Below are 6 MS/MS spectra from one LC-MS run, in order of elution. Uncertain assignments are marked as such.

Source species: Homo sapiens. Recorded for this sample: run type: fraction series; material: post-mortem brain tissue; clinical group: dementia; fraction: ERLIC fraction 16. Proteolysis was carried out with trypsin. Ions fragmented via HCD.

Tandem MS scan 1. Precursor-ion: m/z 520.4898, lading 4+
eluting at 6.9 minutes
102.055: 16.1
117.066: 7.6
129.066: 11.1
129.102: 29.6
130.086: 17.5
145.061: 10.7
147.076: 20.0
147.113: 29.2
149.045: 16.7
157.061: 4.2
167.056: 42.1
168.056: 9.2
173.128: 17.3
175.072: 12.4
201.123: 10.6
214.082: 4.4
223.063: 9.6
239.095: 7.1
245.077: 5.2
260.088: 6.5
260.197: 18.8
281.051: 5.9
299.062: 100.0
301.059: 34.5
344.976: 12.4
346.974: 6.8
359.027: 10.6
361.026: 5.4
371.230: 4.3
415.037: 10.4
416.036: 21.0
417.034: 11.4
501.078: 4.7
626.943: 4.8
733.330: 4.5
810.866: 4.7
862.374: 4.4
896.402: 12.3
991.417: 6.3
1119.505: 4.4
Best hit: LSSGNEEN[Deamidated]KKEEDNDEIK
Certainty: moderate, 80%
Alternative assignments: LSSGN[Deamidated]EENKKEEDNDEIK [very weak, 20%]
Same sequence; the site is what is uncertain.
Annotation under the best match:
102.055: 16.1 [Imm-E]
117.066: 7.6 [unassigned]
129.066: 11.1 [unassigned]
129.102: 29.6 [y1-H2O]
130.086: 17.5 [y1-NH3]
145.061: 10.7 [unassigned]
147.076: 20.0 [unassigned]
147.113: 29.2 [y1]
149.045: 16.7 [unassigned]
157.061: 4.2 [unassigned]
167.056: 42.1 [unassigned]
168.056: 9.2 [unassigned]
173.128: 17.3 [a2]
175.072: 12.4 [unassigned]
201.123: 10.6 [b2]
214.082: 4.4 [unassigned]
223.063: 9.6 [unassigned]
239.095: 7.1 [unassigned]
245.077: 5.2 [unassigned]
260.088: 6.5 [unassigned]
260.197: 18.8 [y2]
281.051: 5.9 [unassigned]
299.062: 100.0 [unassigned]
301.059: 34.5 [unassigned]
344.976: 12.4 [unassigned]
346.974: 6.8 [unassigned]
359.027: 10.6 [unassigned]
361.026: 5.4 [unassigned]
371.230: 4.3 [y3-H2O]
415.037: 10.4 [unassigned]
416.036: 21.0 [unassigned]
417.034: 11.4 [unassigned]
501.078: 4.7 [unassigned]
626.943: 4.8 [y16^3]
733.330: 4.5 [y6]
810.866: 4.7 [y13^2]
862.374: 4.4 [y7]
896.402: 12.3 [y15^2]
991.417: 6.3 [y8]
1119.505: 4.4 [y9]

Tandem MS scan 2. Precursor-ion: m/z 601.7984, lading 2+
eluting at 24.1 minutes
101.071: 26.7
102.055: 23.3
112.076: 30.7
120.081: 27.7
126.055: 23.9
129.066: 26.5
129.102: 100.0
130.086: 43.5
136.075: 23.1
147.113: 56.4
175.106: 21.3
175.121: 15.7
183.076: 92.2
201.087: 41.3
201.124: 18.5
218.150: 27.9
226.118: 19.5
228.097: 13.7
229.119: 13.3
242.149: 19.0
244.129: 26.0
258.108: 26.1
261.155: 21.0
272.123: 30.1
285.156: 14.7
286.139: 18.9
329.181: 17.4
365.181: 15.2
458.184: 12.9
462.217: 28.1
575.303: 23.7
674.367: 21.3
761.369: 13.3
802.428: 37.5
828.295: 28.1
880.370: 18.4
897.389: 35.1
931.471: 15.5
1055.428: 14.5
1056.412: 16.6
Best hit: [Acetyl]-TGAEGAVLDEAK
Certainty: very strong, 99%
Annotation:
101.071: 26.7 [internal GA-CO]
102.055: 23.3 [Imm-E]
112.076: 30.7 [unassigned]
120.081: 27.7 [unassigned]
126.055: 23.9 [unassigned]
129.066: 26.5 [internal GA]
129.102: 100.0 [y1-H2O]
130.086: 43.5 [y1-NH3]
136.075: 23.1 [unassigned]
147.113: 56.4 [y1]
175.106: 21.3 [unassigned]
175.121: 15.7 [unassigned]
183.076: 92.2 [b2-H2O]
201.087: 41.3 [b2]
201.124: 18.5 [y2-NH3]
218.150: 27.9 [y2]
226.118: 19.5 [unassigned]
228.097: 13.7 [unassigned]
229.119: 13.3 [internal LD]
242.149: 19.0 [unassigned]
244.129: 26.0 [a3]
258.108: 26.1 [internal GAE]
261.155: 21.0 [unassigned]
272.123: 30.1 [b3]
285.156: 14.7 [unassigned]
286.139: 18.9 [unassigned]
329.181: 17.4 [y3-H2O]
365.181: 15.2 [unassigned]
458.184: 12.9 [b5]
462.217: 28.1 [y4]
575.303: 23.7 [y5]
674.367: 21.3 [y6]
761.369: 13.3 [unassigned]
802.428: 37.5 [y8]
828.295: 28.1 [unassigned]
880.370: 18.4 [unassigned]
897.389: 35.1 [unassigned]
931.471: 15.5 [y9]
1055.428: 14.5 [unassigned]
1056.412: 16.6 [unassigned]

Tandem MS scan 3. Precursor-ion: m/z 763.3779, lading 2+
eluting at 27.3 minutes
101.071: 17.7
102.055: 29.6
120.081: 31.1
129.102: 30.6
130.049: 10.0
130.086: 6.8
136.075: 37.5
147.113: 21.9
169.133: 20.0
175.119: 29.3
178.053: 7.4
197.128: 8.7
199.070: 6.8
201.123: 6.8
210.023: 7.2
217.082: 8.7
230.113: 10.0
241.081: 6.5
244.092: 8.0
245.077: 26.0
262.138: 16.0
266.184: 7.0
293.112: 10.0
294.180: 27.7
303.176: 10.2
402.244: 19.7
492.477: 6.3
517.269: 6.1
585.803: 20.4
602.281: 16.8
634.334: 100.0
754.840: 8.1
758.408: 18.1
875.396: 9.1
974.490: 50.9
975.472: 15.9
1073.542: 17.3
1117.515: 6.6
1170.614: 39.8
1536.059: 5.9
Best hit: [Acetyl]-SEPPVSEQLDVAGR
Certainty: very strong, 99%
Annotation:
101.071: 17.7 [Imm-Q]
102.055: 29.6 [a1]
120.081: 31.1 [unassigned]
129.102: 30.6 [unassigned]
130.049: 10.0 [b1]
130.086: 6.8 [unassigned]
136.075: 37.5 [unassigned]
147.113: 21.9 [unassigned]
169.133: 20.0 [internal PV-CO]
175.119: 29.3 [y1]
178.053: 7.4 [unassigned]
197.128: 8.7 [internal PV]
199.070: 6.8 [internal SE-H2O]
201.123: 6.8 [unassigned]
210.023: 7.2 [unassigned]
217.082: 8.7 [internal SE]
230.113: 10.0 [unassigned]
241.081: 6.5 [b2-H2O]
244.092: 8.0 [unassigned]
245.077: 26.0 [unassigned]
262.138: 16.0 [unassigned]
266.184: 7.0 [unassigned]
293.112: 10.0 [unassigned]
294.180: 27.7 [internal PPV]
303.176: 10.2 [y3]
402.244: 19.7 [y4]
492.477: 6.3 [unassigned]
517.269: 6.1 [y5]
585.803: 20.4 [y11^2]
602.281: 16.8 [unassigned]
634.334: 100.0 [y12^2]
754.840: 8.1 [unassigned]
758.408: 18.1 [y7]
875.396: 9.1 [unassigned]
974.490: 50.9 [y9]
975.472: 15.9 [unassigned]
1073.542: 17.3 [y10]
1117.515: 6.6 [unassigned]
1170.614: 39.8 [y11]
1536.059: 5.9 [unassigned]

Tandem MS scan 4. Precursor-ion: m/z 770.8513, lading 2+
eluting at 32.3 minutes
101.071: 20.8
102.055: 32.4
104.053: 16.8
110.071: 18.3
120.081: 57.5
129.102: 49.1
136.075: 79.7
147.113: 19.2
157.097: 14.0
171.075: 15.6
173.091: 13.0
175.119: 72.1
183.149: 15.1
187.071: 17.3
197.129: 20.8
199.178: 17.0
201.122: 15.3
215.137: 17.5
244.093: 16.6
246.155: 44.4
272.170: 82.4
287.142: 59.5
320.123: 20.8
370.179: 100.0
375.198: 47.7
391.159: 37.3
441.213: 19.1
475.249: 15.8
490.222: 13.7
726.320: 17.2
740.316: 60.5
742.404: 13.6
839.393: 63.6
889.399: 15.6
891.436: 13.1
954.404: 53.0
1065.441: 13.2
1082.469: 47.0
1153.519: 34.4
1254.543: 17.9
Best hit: [Acetyl]-MLTAQDVSYDEAR
Certainty: very strong, 99%
Annotation:
101.071: 20.8 [Imm-Q]
102.055: 32.4 [Imm-E]
104.053: 16.8 [Imm-M]
110.071: 18.3 [unassigned]
120.081: 57.5 [unassigned]
129.102: 49.1 [unassigned]
136.075: 79.7 [Imm-Y]
147.113: 19.2 [unassigned]
157.097: 14.0 [unassigned]
171.075: 15.6 [unassigned]
173.091: 13.0 [internal TA]
175.119: 72.1 [y1]
183.149: 15.1 [unassigned]
187.071: 17.3 [unassigned]
197.129: 20.8 [internal LT-H2O]
199.178: 17.0 [unassigned]
201.122: 15.3 [unassigned]
215.137: 17.5 [internal LT]
244.093: 16.6 [internal QD]
246.155: 44.4 [y2]
272.170: 82.4 [unassigned]
287.142: 59.5 [b2]
320.123: 20.8 [unassigned]
370.179: 100.0 [b3-H2O]
375.198: 47.7 [y3]
391.159: 37.3 [unassigned]
441.213: 19.1 [b4-H2O]
475.249: 15.8 [unassigned]
490.222: 13.7 [y4]
726.320: 17.2 [unassigned]
740.316: 60.5 [y6]
742.404: 13.6 [unassigned]
839.393: 63.6 [y7]
889.399: 15.6 [unassigned]
891.436: 13.1 [unassigned]
954.404: 53.0 [y8]
1065.441: 13.2 [y9-NH3]
1082.469: 47.0 [y9]
1153.519: 34.4 [y10]
1254.543: 17.9 [y11]

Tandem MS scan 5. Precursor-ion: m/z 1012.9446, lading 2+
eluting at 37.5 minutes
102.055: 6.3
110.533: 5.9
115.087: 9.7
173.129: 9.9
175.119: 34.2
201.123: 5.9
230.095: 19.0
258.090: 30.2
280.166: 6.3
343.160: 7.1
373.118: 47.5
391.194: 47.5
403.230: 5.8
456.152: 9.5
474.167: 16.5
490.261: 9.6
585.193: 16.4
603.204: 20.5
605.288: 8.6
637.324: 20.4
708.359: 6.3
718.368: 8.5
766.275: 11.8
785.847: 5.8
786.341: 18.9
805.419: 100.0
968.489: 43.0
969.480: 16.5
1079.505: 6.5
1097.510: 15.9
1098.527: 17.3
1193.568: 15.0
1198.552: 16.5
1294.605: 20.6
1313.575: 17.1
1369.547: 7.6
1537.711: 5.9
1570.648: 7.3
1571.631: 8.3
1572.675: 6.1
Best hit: [Gln->pyro-Glu]-QTLEPC[Carbamidomethyl]DTEYPAFVSER
Certainty: very strong, 99%
Annotation:
102.055: 6.3 [Imm-E]
110.533: 5.9 [unassigned]
115.087: 9.7 [unassigned]
173.129: 9.9 [unassigned]
175.119: 34.2 [y1]
201.123: 5.9 [unassigned]
230.095: 19.0 [internal PC[Carbamidomethyl]-CO]
258.090: 30.2 [internal PC[Carbamidomethyl]]
280.166: 6.3 [unassigned]
343.160: 7.1 [unassigned]
373.118: 47.5 [internal PC[Carbamidomethyl]D]
391.194: 47.5 [y3]
403.230: 5.8 [unassigned]
456.152: 9.5 [unassigned]
474.167: 16.5 [internal PC[Carbamidomethyl]DT]
490.261: 9.6 [y4]
585.193: 16.4 [unassigned]
603.204: 20.5 [internal PC[Carbamidomethyl]DTE]
605.288: 8.6 [unassigned]
637.324: 20.4 [y5]
708.359: 6.3 [y6]
718.368: 8.5 [unassigned]
766.275: 11.8 [internal PC[Carbamidomethyl]DTEY]
785.847: 5.8 [y13^2]
786.341: 18.9 [unassigned]
805.419: 100.0 [y7]
968.489: 43.0 [y8]
969.480: 16.5 [unassigned]
1079.505: 6.5 [y9-H2O]
1097.510: 15.9 [y9]
1098.527: 17.3 [unassigned]
1193.568: 15.0 [unassigned]
1198.552: 16.5 [y10]
1294.605: 20.6 [unassigned]
1313.575: 17.1 [y11]
1369.547: 7.6 [unassigned]
1537.711: 5.9 [unassigned]
1570.648: 7.3 [unassigned]
1571.631: 8.3 [unassigned]
1572.675: 6.1 [unassigned]

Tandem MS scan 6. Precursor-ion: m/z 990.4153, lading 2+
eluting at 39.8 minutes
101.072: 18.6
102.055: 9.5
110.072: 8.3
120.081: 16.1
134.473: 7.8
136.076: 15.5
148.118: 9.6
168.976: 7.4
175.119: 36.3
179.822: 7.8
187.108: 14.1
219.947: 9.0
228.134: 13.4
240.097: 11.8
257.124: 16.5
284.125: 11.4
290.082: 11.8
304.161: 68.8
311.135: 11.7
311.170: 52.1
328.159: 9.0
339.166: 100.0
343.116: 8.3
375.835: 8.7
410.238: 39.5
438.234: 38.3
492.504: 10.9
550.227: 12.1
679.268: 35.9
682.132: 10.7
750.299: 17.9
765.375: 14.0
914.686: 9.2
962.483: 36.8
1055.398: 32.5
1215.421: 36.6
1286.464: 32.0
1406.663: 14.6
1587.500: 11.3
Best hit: [Gln->pyro-Glu]-QNLVQQAC[Carbamidomethyl]SSMAEMDER
Certainty: very strong, 99%
Annotation:
101.072: 18.6 [Imm-Q]
102.055: 9.5 [Imm-E]
110.072: 8.3 [unassigned]
120.081: 16.1 [unassigned]
134.473: 7.8 [unassigned]
136.076: 15.5 [unassigned]
148.118: 9.6 [unassigned]
168.976: 7.4 [unassigned]
175.119: 36.3 [y1]
179.822: 7.8 [unassigned]
187.108: 14.1 [unassigned]
219.947: 9.0 [unassigned]
228.134: 13.4 [internal NL]
240.097: 11.8 [unassigned]
257.124: 16.5 [internal QQ]
284.125: 11.4 [unassigned]
290.082: 11.8 [unassigned]
304.161: 68.8 [y2]
311.135: 11.7 [unassigned]
311.170: 52.1 [a3]
328.159: 9.0 [internal QQA]
339.166: 100.0 [b3]
343.116: 8.3 [unassigned]
375.835: 8.7 [unassigned]
410.238: 39.5 [a4]
438.234: 38.3 [b4]
492.504: 10.9 [unassigned]
550.227: 12.1 [y4]
679.268: 35.9 [y5]
682.132: 10.7 [unassigned]
750.299: 17.9 [y6]
765.375: 14.0 [b7]
914.686: 9.2 [unassigned]
962.483: 36.8 [unassigned]
1055.398: 32.5 [y9]
1215.421: 36.6 [y10]
1286.464: 32.0 [y11]
1406.663: 14.6 [unassigned]
1587.500: 11.3 [unassigned]